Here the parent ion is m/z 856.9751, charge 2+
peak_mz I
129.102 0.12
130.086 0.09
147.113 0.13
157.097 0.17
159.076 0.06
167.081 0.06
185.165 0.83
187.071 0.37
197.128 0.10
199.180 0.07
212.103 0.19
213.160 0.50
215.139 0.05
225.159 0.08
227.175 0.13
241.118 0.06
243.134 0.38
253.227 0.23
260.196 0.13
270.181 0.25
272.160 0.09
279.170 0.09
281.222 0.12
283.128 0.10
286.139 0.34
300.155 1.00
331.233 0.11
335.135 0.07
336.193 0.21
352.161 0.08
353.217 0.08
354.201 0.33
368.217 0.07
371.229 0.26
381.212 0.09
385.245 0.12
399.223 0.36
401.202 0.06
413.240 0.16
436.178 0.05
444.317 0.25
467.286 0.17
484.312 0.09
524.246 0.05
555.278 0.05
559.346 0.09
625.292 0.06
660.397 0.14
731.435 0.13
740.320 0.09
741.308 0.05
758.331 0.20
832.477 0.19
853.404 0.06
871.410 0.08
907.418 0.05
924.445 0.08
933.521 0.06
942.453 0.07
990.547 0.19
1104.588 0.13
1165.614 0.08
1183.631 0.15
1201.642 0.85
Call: LVGELPNGTTATDLALK
Confidence in the match: 99%
Other contenders: none
Modified residues: none
Formula: C75H129N19O26
Calculated mass: 1711.9356 Da
Share of listed intensity explained: 70%
Cleavages seen: 15 of 16
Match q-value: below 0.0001
Stretches of unproven order: L1-V2
Peak annotations:
147.113 → y(1) +K
260.196 → y(2) +L
331.233 → y(3) +A
444.317 → y(4) +L
559.346 → y(5) +D
660.397 → y(6) +T
731.435 → y(7) +A
832.477 → y(8) +T
933.521 → y(9) +T
990.547 → y(10) +G
1104.588 → y(11) +N
1201.642 → y(12) +P
213.160 → b(2) +LV
270.181 → b(3) +G
399.223 → b(4) +E
129.102 → y(1)-H2O
130.086 → y(1)-NH3
1183.631 → y(12)-H2O
381.212 → b(4)-H2O
185.165 → a(2)
371.229 → a(4)
157.097 → VG internal
159.076 → GT internal
187.071 → GE internal
212.103 → PN internal
215.139 → EL-CO internal
243.134 → EL internal
286.139 → VGE internal
300.155 → GEL internal
401.202 → ATDL internal
413.240 → DLAL internal

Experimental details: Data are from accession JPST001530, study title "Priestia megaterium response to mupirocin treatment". Sample organism: Priestia megaterium NBRC 15308 = ATCC 14581. Cleavage enzyme: trypsin. MS/MS acquired on Q Exactive.